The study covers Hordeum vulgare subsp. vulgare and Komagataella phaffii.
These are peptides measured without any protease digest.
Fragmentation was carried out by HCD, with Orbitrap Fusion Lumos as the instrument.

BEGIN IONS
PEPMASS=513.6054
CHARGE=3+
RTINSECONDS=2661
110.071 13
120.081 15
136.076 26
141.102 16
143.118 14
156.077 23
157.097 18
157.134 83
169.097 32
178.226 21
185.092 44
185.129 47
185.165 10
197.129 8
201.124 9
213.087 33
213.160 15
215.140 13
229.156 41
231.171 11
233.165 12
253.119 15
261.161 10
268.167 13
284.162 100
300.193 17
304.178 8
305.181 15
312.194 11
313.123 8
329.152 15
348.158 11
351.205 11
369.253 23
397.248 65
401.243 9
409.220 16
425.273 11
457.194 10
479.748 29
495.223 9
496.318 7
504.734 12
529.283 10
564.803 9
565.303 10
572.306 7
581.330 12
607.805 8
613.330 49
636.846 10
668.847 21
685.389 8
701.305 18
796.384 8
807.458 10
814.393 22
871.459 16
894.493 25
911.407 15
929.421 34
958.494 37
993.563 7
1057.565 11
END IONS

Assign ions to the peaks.
y1 (156.077), y3 (425.273), y4 (572.306), y5 (685.389), y7 (871.459), y8 (958.494), y8²⁺ (479.748), y9 (1057.565), y9²⁺ (529.283), y10²⁺ (564.803), y11²⁺ (613.330), y11³⁺ (409.220), b2 (185.129), b6 (581.330), y7-CH4SO (807.458), y8-CH4SO (894.493), y9-CH4SO (993.563), y12-H2O²⁺ (668.847), a2 (157.134), internal-PAV (268.167), H immonium (110.071), y10²⁺ M+1 (565.303)

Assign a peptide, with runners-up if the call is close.
ALEPAVSGEIM[+15.9949]RLH
Probability correct: 99%